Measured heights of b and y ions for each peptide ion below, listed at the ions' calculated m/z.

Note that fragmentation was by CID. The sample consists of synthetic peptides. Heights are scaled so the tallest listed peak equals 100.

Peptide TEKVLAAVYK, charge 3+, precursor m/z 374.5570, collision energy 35
* 147.113 [5.0] y_1
* 205.126 [10.0] y_3(2+)
* 231.098 [18.0] b_2
* 240.644 [30.0] y_4(2+)
* 276.163 [34.0] y_5(2+)
* 286.176 [30.0] b_5(2+)
* 310.176 [41.0] y_2
* 321.695 [56.0] b_6(2+)
* 332.705 [11.0] y_6(2+)
* 357.213 [28.0] b_7(2+)
* 359.193 [5.0] b_3
* 406.747 [7.0] b_8(2+)
* 409.245 [69.0] y_3
* 446.287 [81.0] y_8(2+)
* 458.261 [13.0] b_4
* 480.282 [100.0] y_4
* 488.279 [3.0] b_9(2+)
* 510.808 [19.0] y_9(2+)
* 551.319 [62.0] y_5
* 571.345 [22.0] b_5
* 642.382 [22.0] b_6
* 664.403 [3.0] y_6
* 713.419 [12.0] b_7
* 763.471 [2.0] y_7
* 812.488 [2.0] b_8

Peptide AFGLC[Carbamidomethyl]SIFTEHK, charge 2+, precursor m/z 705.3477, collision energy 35
* 219.113 [5.0] b_2
* 276.134 [22.0] b_3
* 284.172 [9.0] y_2
* 389.218 [9.0] b_4
* 413.214 [6.0] y_3
* 431.227 [1.0] y_7(2+)
* 511.242 [12.0] y_8(2+)
* 514.262 [28.0] y_4
* 549.249 [8.0] b_5
* 567.784 [18.0] y_9(2+)
* 596.295 [88.0] y_10(2+)
* 632.295 [2.0] b_11(2+)
* 636.281 [3.0] b_6
* 661.330 [60.0] y_5
* 669.829 [24.0] y_11(2+)
* 749.365 [7.0] b_7
* 774.414 [18.0] y_6
* 861.446 [58.0] y_7
* 896.433 [8.0] b_8
* 997.481 [2.0] b_9
* 1021.477 [100.0] y_8
* 1126.524 [4.0] b_10
* 1134.561 [6.0] y_9
* 1191.583 [30.0] y_10
* 1263.583 [12.0] b_11

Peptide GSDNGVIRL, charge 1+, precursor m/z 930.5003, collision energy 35
* 557.377 [3.0] y_5
* 671.420 [100.0] y_6
* 786.447 [4.0] y_7
* 799.406 [10.0] b_8

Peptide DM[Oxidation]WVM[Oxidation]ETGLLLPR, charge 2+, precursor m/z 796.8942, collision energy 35
* 263.070 [8.0] b_2
* 272.172 [69.0] y_2
* 385.256 [100.0] y_3
* 449.149 [26.0] b_3
* 449.771 [5.0] y_8(2+)
* 498.340 [42.0] y_4
* 548.217 [20.0] b_4
* 611.424 [12.0] y_5
* 665.863 [23.0] y_11(2+)
* 668.445 [37.0] y_6
* 695.253 [13.0] b_5
* 739.381 [5.0] y_12(2+)
* 769.493 [24.0] y_7
* 824.295 [9.0] b_6
* 898.536 [24.0] y_8
* 925.343 [18.0] b_7
* 982.365 [7.0] b_8
* 1045.571 [78.0] y_9
* 1095.448 [28.0] b_9
* 1144.639 [33.0] y_10
* 1208.533 [92.0] b_10
* 1321.617 [93.0] b_11
* 1330.719 [20.0] y_11
* 1418.669 [1.0] b_12

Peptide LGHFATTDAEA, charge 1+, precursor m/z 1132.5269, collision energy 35
* 455.240 [3.0] b_4
* 526.277 [9.0] b_5
* 607.257 [2.0] y_6
* 627.325 [7.0] b_6
* 678.294 [1.0] y_7
* 728.373 [9.0] b_7
* 825.362 [9.0] y_8
* 843.400 [28.0] b_8
* 914.437 [44.0] b_9
* 962.421 [25.0] y_9
* 1043.479 [100.0] b_10

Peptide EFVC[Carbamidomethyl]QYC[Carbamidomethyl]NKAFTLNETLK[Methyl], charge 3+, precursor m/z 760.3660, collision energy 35
* 274.213 [2.0] y_2
* 277.118 [5.0] b_2
* 366.219 [1.0] y_6(2+)
* 375.260 [7.0] y_3
* 376.187 [4.0] b_3
* 416.742 [5.0] y_7(2+)
* 490.277 [14.0] y_8(2+)
* 504.303 [8.0] y_4
* 536.217 [2.0] b_4
* 589.843 [7.0] y_10(2+)
* 615.258 [3.0] b_9(2+)
* 618.346 [38.0] y_5
* 646.864 [13.0] y_11(2+)
* 650.776 [19.0] b_10(2+)
* 664.276 [5.0] b_5
* 724.310 [12.0] b_11(2+)
* 726.879 [20.0] y_12(2+)
* 731.430 [42.0] y_6
* 774.834 [3.0] b_12(2+)
* 808.411 [51.0] y_13(2+)
* 827.339 [5.0] b_6
* 831.376 [8.0] b_13(2+)
* 832.477 [74.0] y_7
* 872.440 [42.0] y_14(2+)
* 888.398 [3.0] b_14(2+)
* 952.919 [100.0] b_15(2+)
* 979.546 [69.0] y_8
* 987.370 [2.0] b_7
* 1001.990 [53.0] y_16(2+)
* 1003.443 [11.0] b_16(2+)
* 1050.583 [16.0] y_9
* 1059.985 [4.0] b_17(2+)
* 1101.413 [2.0] b_8
* 1229.508 [1.0] b_9
* 1300.545 [3.0] b_10

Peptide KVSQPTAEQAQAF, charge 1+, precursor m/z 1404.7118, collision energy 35
* 443.261 [1.0] b_4
* 564.278 [2.0] y_5
* 641.362 [5.0] b_6
* 693.320 [2.0] y_6
* 712.399 [14.0] b_7
* 841.441 [29.0] b_8
* 962.458 [49.0] y_9
* 969.500 [26.0] b_9
* 1040.537 [42.0] b_10
* 1090.516 [4.0] y_10
* 1168.596 [65.0] b_11
* 1177.548 [7.0] y_11
* 1239.633 [100.0] b_12
* 1276.617 [3.0] y_12

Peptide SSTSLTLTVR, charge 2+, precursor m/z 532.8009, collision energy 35
* 175.119 [11.4] y_1
* 274.187 [14.3] y_2
* 276.119 [11.4] b_3
* 363.151 [5.7] b_4
* 375.235 [34.3] y_3
* 476.235 [51.4] b_5
* 488.319 [40.0] y_4
* 489.285 [17.1] y_9(2+)
* 577.283 [11.4] b_6
* 589.367 [100.0] y_5
* 690.367 [11.4] b_7
* 702.451 [37.1] y_6
* 789.483 [62.8] y_7
* 791.415 [8.6] b_8
* 890.531 [28.6] y_8